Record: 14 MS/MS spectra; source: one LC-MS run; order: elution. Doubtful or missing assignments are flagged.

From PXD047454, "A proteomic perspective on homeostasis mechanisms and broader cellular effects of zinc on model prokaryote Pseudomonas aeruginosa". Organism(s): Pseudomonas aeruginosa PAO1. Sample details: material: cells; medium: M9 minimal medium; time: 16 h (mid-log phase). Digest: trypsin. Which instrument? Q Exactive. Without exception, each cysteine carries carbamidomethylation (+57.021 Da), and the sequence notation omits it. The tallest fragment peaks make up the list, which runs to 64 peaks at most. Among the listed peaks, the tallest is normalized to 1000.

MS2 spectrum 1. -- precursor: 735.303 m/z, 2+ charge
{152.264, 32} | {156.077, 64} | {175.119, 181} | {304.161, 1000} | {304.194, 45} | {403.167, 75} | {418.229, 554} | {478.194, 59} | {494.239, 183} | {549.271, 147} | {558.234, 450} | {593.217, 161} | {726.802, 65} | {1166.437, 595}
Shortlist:
1. GVSPDDETVEDER with a sodium ion in place of a proton (+21.982 Da) (unlocalised) 40%
2. another sequence or form 60%
Ions assigned: 175.119 is y1, 304.161 is y2, 478.194 is b5, 593.217 is b6, 726.802 is precursor-NH3^2+, 1166.437 is b11

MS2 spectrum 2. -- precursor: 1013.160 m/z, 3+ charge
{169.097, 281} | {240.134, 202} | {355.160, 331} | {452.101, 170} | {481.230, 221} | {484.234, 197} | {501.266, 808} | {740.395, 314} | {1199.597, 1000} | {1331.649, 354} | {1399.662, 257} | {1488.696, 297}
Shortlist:
1. APAADDVPVLQEQSKPAESAGDVPAAPEQK, carrying a sodium ion in place of a proton (+21.982 Da) at an undetermined site 40%
2. another sequence or form 60%
Ions assigned: 169.097 is b2, 240.134 is b3, 355.160 is int(PEQ), 484.234 is y4-NH3, 501.266 is y4, 740.395 is y7, 1199.597 is y23^2+, 1399.662 is y27^2+, 1488.696 is y15

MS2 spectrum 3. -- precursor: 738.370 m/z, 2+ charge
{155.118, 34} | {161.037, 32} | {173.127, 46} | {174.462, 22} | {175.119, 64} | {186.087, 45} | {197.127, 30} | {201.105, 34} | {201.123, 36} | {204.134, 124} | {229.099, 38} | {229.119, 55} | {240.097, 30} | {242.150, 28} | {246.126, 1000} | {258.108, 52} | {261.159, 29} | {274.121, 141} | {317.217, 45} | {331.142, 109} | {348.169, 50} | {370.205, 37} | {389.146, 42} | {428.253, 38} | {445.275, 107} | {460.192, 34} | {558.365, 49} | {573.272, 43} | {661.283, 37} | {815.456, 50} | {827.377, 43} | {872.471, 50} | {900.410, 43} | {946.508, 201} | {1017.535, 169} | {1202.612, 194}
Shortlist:
1. CIGQAMEQIQLGK 99%
Modified residues: only the fixed ones
Calculated monoisotopic mass: 1474.7272 Da
Matched intensity: 79%
Cleavages seen: 9 of 12
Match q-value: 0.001
Taxon: Pseudomonas aeruginosa
Peptide ends: one end was not made by the enzyme
Ions assigned: 186.087 is int(GQ), 204.134 is y2, 240.097 is int(EQ-H2O), 242.150 is int(QI), 246.126 is a2, 258.108 is int(EQ), 274.121 is b2, 317.217 is y3, 331.142 is b3, 370.205 is int(QIQ), 389.146 is int(MEQ), 428.253 is y4-NH3, 445.275 is y4, 558.365 is y5, 661.283 is b6, 815.456 is y7, 946.508 is y8, 1017.535 is y9, 1202.612 is y11

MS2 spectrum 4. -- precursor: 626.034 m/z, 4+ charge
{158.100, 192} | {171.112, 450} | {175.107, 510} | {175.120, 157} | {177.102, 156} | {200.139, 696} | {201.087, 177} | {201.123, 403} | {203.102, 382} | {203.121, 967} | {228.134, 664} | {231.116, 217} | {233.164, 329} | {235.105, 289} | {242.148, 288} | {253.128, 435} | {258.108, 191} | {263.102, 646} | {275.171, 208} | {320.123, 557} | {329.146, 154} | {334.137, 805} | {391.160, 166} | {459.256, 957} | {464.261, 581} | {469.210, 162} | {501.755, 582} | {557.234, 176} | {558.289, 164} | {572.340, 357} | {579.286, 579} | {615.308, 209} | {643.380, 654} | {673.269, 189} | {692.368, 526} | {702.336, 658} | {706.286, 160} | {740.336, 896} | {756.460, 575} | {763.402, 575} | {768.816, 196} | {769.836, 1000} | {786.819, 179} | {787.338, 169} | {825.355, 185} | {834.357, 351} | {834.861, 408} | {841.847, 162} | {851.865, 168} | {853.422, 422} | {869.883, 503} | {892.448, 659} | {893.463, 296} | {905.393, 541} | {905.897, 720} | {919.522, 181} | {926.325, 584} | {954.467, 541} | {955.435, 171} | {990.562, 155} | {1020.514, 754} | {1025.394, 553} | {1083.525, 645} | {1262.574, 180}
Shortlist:
1. TTGFDAVAAEGGSAAVEQVSGPADAGK + a calcium ion in place of two protons (+37.947 Da) (site open) 40%
2. another sequence or form 60%
Ions assigned: 175.107 is a2, 203.102 is b2, 275.171 is y3, 558.289 is y6, 615.308 is y7, 702.336 is y8, 769.836 is y17^2+, 825.355 is y18-H2O^2+, 834.357 is y18^2+, 834.861 is y18^2+ 13C, 869.883 is y19^2+, 905.393 is y20^2+, 905.897 is y20^2+ 13C

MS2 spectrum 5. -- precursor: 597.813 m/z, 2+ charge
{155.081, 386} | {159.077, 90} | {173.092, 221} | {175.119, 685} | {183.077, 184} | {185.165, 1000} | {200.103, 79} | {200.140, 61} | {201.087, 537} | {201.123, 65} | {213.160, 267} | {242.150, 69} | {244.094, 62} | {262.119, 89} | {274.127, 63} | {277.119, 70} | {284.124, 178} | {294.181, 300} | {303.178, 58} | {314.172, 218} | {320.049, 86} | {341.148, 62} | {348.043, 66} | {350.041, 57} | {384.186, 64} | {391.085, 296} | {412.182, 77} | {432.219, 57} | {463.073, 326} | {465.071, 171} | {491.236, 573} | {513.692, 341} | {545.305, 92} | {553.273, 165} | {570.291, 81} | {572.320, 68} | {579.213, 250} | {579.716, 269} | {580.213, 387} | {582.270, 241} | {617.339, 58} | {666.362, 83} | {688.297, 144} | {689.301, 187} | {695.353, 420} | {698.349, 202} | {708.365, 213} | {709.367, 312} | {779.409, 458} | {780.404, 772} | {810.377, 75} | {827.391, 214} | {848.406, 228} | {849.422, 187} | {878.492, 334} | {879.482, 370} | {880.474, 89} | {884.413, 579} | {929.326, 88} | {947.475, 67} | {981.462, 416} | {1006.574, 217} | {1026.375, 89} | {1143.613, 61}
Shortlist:
1. LVPGEGAFEFK isolated at M+1 99%
Modified residues: none
Calculated monoisotopic mass: 1192.6128 Da
Matched intensity: 28%
Cleavages seen: 6 of 10
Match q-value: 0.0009
Taxon: Pseudomonas aeruginosa
Ions assigned: 185.165 is a2, 213.160 is b2, 244.094 is int(GEG), 284.124 is int(PGE), 294.181 is y2, 412.182 is int(PGEGA), 491.236 is y9^2+, 570.291 is y4, 698.349 is y6, 827.391 is y7, 884.413 is y8, 981.462 is y9

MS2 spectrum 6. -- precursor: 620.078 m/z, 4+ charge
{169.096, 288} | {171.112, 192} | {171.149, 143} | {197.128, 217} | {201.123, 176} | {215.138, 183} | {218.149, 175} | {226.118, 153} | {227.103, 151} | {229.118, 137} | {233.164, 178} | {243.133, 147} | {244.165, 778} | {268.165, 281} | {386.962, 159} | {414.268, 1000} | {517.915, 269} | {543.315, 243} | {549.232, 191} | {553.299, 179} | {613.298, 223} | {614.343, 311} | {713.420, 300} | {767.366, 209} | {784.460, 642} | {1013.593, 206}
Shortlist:
1. AAQEAAATAGAEPAVVADVAVAEPVAK 90%
Modified residues: none
Calculated monoisotopic mass: 2476.2809 Da
Matched intensity: 64%
Cleavages seen: 7 of 26
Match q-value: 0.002
Taxon: Pseudomonas aeruginosa
Ions assigned: 169.096 is int(PA), 171.112 is int(AV), 197.128 is int(PV), 201.123 is y2-NH3, 218.149 is y2, 227.103 is int(EP), 268.165 is int(PAV), 414.268 is y4, 543.315 is y5, 553.299 is int(PAVVAD), 613.298 is b7, 614.343 is y6, 713.420 is y7, 767.366 is b9-H2O, 784.460 is y8

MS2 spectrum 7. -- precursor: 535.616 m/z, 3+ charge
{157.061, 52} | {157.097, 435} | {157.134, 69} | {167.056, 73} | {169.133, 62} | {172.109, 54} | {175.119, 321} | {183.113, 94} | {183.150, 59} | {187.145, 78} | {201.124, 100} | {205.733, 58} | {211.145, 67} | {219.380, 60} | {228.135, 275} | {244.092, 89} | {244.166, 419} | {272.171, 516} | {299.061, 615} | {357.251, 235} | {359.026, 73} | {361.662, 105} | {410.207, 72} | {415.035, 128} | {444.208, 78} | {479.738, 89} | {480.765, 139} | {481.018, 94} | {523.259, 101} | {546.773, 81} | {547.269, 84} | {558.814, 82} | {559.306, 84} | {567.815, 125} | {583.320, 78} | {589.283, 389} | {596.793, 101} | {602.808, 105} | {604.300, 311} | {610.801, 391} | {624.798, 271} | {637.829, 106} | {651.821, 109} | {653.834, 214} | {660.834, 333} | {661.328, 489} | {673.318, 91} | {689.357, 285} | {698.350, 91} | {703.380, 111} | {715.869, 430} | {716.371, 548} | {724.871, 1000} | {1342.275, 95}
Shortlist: unidentified

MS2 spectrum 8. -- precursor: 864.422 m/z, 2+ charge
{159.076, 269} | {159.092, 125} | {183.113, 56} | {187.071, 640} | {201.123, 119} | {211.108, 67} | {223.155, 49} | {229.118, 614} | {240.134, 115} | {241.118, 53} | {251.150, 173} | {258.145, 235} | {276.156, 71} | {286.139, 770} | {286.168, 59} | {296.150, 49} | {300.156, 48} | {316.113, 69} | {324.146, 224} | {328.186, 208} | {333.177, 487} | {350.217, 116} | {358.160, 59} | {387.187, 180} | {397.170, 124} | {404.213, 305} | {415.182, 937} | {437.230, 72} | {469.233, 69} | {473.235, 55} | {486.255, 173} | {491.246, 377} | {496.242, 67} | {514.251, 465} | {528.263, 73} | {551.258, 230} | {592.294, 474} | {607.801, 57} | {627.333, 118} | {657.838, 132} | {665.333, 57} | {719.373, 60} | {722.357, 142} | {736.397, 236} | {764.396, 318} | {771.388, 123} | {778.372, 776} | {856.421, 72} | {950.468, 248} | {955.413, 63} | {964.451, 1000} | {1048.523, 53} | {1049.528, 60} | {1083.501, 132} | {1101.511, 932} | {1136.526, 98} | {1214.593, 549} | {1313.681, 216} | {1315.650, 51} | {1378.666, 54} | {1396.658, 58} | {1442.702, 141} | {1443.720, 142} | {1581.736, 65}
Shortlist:
1. GEVEVLHWWTSAGEK 99%
Modified residues: none
Calculated monoisotopic mass: 1726.8315 Da
Matched intensity: 87%
Cleavages seen: 13 of 14
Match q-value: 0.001
Taxon: Pseudomonas aeruginosa
Peptide ends: one end was not made by the enzyme
Ions assigned: 159.076 is a2, 159.092 is imm(W), 187.071 is b2, 201.123 is int(EV-CO), 211.108 is int(EV-H2O), 223.155 is int(LH-CO), 229.118 is int(EV), 251.150 is int(LH), 258.145 is a3, 276.156 is y2, 286.139 is b3, 296.150 is int(HW-CO), 324.146 is int(HW), 328.186 is int(VEV), 333.177 is y3, 350.217 is int(VLH), 358.160 is int(EVE), 387.187 is y4-NH3, 397.170 is b4-H2O, 404.213 is y4, 415.182 is b4, 437.230 is int(LHW), 473.235 is y5-H2O, 486.255 is a5, 491.246 is y5, 496.242 is b5-H2O, 514.251 is b5, 551.258 is y9^2+, 592.294 is y6, 607.801 is y10^2+, 627.333 is b6, 736.397 is a7, 764.396 is b7, 771.388 is y13^2+, 778.372 is y7, 950.468 is b8, 964.451 is y8, 1083.501 is y9-H2O, 1101.511 is y9, 1214.593 is y10, 1442.702 is y12, 1581.736 is b14

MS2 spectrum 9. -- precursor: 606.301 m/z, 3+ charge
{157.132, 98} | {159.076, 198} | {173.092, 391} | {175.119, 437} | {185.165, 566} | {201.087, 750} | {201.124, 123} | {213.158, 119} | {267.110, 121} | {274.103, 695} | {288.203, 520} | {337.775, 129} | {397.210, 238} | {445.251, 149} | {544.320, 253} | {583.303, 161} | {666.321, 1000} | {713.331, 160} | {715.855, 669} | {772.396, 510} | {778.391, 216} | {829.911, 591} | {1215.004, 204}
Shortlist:
1. SADLVALNAVEEGGFFR, carrying a sodium ion in place of a proton (+21.982 Da) at an undetermined site 40%
2. another sequence or form 60%
Ions assigned: 159.076 is b2, 175.119 is y1, 185.165 is int(LV-CO), 213.158 is int(LV), 274.103 is b3, 583.303 is y5, 666.321 is y12^2+, 715.855 is y13^2+, 772.396 is y14^2+, 829.911 is y15^2+

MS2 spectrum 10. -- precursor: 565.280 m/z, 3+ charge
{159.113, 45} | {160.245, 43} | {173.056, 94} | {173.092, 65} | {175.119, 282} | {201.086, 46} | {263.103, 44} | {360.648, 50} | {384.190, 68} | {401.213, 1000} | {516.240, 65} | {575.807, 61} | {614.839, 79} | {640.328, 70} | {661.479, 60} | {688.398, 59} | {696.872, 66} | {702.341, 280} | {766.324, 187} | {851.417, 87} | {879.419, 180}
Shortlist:
1. GDELETVILSVDPER and a sodium ion in place of a proton (+21.982 Da), position not fixed by the fragments 90%
Taxon: Pseudomonas aeruginosa
Ions assigned: 173.056 is b2, 175.119 is y1, 384.190 is y3-NH3, 401.213 is y3, 516.240 is y4, 640.328 is y11^2+, 696.872 is y12^2+, 702.341 is y6, 766.324 is b7

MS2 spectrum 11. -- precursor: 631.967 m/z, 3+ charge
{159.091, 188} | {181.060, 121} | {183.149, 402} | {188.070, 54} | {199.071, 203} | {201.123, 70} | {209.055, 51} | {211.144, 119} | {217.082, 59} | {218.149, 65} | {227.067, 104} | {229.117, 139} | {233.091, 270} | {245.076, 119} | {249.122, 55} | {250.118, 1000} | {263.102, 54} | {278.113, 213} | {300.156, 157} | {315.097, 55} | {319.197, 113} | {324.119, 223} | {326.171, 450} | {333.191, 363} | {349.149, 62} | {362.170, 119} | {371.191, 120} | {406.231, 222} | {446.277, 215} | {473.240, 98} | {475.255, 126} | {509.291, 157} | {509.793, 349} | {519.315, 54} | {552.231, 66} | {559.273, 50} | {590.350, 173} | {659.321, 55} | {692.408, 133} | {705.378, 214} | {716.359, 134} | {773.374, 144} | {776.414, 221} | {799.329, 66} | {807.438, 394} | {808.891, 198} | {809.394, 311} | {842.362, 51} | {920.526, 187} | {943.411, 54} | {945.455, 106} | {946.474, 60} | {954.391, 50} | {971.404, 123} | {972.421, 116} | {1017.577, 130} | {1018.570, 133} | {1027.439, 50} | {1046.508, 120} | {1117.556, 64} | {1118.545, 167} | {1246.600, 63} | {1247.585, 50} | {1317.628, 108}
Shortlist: not identified

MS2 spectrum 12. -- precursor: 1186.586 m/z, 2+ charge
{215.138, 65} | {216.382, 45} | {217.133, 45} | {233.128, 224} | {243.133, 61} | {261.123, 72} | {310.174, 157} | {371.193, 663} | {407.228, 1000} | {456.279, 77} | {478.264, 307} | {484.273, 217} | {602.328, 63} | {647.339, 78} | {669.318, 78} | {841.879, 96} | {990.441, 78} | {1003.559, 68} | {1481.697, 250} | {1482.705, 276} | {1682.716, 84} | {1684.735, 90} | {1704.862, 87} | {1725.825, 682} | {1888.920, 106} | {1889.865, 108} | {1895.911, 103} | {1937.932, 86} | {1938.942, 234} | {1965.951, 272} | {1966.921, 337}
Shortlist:
1. IEQLYPFPEDDLAEVLAPYK and a sodium ion in place of a proton (+21.982 Da), position not fixed by the fragments 40%
2. another sequence or form 60%
Ions assigned: 215.138 is a2, 233.128 is int(YP-CO), 243.133 is b2, 261.123 is int(YP), 310.174 is y2, 371.193 is b3, 407.228 is y3, 456.279 is a4, 478.264 is y4, 484.273 is b4, 647.339 is b5, 1481.697 is y13, 1482.705 is b12, 1725.825 is y15, 1888.920 is y16, 1965.951 is b17

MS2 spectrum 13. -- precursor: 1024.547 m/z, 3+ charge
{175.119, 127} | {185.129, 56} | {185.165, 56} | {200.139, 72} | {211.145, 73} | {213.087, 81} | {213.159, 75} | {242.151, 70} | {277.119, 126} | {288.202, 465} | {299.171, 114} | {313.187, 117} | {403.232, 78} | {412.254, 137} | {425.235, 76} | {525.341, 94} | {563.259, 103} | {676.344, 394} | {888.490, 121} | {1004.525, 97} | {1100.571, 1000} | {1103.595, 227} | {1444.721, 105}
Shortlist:
1. VLQALNGLQGLQIFESEQPDLVICDLR isolated at M+3 85%
2. another sequence or form 15%
Modified residues: only the fixed ones
Calculated monoisotopic mass: 3067.6012 Da
Matched intensity: 88%
Cleavages seen: 11 of 26
Taxon: Pseudomonas aeruginosa
Ions assigned: 175.119 is y1, 185.129 is int(AL), 185.165 is a2, 213.087 is int(PD), 213.159 is b2, 242.151 is int(LQ), 277.119 is int(FE), 288.202 is y2, 299.171 is int(ALN), 313.187 is int(LQA), 403.232 is y3, 412.254 is b4, 425.235 is int(PDLV), 525.341 is b5, 563.259 is y4, 676.344 is y5, 888.490 is y7, 1100.571 is y9, 1444.721 is y12

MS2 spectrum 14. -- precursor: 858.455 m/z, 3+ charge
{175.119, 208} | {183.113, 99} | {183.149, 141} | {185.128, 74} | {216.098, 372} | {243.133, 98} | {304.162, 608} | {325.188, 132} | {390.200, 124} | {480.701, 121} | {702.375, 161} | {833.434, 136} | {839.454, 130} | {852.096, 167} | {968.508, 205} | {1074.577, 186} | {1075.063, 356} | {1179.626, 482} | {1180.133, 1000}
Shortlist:
1. SQPLNVAVVGATGSVGEALVGLLDER with a sodium ion in place of a proton (+21.982 Da); the site is not settled 40%
2. another sequence or form 60%
Ions assigned: 175.119 is y1, 185.128 is int(AL), 216.098 is b2, 304.162 is y2, 325.188 is int(PLN), 702.375 is y6, 833.434 is y17^2+, 1074.577 is y22^2+, 1179.626 is y24^2+, 1180.133 is y24^2+ 13C